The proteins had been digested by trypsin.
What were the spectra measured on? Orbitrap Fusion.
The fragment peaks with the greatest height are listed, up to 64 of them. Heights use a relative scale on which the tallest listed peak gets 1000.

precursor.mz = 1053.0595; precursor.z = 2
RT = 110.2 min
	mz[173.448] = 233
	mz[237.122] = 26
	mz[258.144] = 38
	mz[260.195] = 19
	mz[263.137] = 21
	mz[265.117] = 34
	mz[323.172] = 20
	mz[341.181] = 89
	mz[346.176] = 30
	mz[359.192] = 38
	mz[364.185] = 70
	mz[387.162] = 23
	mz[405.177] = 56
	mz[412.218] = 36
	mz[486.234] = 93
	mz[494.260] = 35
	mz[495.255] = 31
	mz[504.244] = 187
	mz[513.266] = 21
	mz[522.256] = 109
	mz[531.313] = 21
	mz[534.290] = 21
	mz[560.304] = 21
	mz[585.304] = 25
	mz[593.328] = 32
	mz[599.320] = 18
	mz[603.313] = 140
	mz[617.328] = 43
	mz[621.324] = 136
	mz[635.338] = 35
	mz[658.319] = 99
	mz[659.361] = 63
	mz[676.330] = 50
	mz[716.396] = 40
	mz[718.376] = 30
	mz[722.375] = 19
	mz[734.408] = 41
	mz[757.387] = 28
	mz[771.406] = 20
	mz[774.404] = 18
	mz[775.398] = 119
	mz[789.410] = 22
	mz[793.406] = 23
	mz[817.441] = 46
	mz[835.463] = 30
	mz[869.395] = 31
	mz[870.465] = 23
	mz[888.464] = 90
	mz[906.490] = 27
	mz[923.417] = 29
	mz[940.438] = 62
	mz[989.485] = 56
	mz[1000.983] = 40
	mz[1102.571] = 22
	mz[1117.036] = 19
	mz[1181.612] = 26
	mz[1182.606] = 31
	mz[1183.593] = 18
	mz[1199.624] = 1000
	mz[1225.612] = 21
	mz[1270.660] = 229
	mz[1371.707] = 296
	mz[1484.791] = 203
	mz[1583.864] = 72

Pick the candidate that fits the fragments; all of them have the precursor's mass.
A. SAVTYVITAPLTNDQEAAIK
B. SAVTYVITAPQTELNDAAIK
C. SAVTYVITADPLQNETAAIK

Result: A, SAVTYVITAPLTNDQEAAIK. b and y ions that find a matching peak: 18 for A, 14 for B and 13 for C.

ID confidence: 0.99
Peak assignments: int TY-CO = 237.122 | b3 = 258.144 | y2 = 260.195 | int YV = 263.137 | int TY = 265.117 | b4-H2O = 341.181 | int VTY-H2O = 346.176 | b4 = 359.192 | int VTY = 364.185 | a5 = 494.260 | b5-H2O = 504.244 | b5 = 522.256 | y5 = 531.313 | a6 = 593.328 | b6-H2O = 603.313 | b6 = 621.324 | y6 = 659.361 | b7-H2O = 716.396 | b7 = 734.408 | y7 = 774.404 | b8-H2O = 817.441 | b8 = 835.463 | b9 = 906.490 | y9 = 989.485 | y10 = 1102.571 | y11-H2O = 1181.612 | y11-NH3 = 1182.606 | y11 = 1199.624 | y12 = 1270.660 | y13 = 1371.707 | y14 = 1484.791 | y15 = 1583.864